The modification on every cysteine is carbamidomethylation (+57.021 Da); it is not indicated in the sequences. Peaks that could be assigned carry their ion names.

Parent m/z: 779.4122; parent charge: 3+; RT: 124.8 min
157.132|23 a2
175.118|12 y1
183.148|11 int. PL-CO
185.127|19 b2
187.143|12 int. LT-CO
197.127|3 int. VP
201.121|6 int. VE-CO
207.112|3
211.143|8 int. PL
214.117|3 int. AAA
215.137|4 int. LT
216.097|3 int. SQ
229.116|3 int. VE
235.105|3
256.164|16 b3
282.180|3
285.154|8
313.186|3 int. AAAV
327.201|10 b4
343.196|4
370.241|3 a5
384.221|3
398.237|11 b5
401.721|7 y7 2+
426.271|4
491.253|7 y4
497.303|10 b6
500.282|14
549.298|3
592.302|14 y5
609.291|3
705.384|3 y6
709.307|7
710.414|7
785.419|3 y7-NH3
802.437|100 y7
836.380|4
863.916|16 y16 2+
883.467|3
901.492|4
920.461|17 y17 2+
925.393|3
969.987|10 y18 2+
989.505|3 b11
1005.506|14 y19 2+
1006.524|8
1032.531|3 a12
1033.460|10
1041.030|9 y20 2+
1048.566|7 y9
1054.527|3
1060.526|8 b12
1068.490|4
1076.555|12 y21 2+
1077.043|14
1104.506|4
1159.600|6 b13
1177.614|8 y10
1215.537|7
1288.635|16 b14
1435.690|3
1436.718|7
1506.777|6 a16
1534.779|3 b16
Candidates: {"AIAAAVLGDGQAVEFVPLTSQTR, carrying a sodium ion in place of a proton (+21.982 Da) at an undetermined site": 0.90}
Measured neutral mass: 2335.215 Da

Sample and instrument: Protein digestion was performed with trypsin. The instrument was Q Exactive.